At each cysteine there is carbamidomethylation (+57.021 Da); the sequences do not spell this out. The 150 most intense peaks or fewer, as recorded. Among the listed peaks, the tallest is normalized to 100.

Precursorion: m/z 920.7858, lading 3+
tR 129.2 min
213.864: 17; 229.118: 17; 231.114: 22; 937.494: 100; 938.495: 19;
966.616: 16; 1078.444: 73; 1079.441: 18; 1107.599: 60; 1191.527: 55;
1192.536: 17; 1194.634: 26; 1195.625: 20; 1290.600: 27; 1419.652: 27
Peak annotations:
ion	m/z
y9	937.494
y11	1107.599
y12	1194.634
b9	1078.444
b10	1191.527
b11	1290.600
b12	1419.652
internal-DI	229.118
y9 isotope	938.495
b9 isotope	1079.441
b10 isotope	1192.536
Peptide: AETDRQFDDIVEFSGIGSFIDTAVK
Confidence: good
Mods: none
Calculated monoisotopic mass: 2759.3290 Da
Backbone bonds with an ion: 7 of 24
Residues the ladder does not order: A1-D9, G15-I16, G17-K25

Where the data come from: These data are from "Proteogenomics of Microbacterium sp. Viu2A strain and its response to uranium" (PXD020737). The sample comes from Microbacterium sp. Sample conditions: strain: Viu2A. Digestion was done with trypsin. Instrument: Q Exactive HF.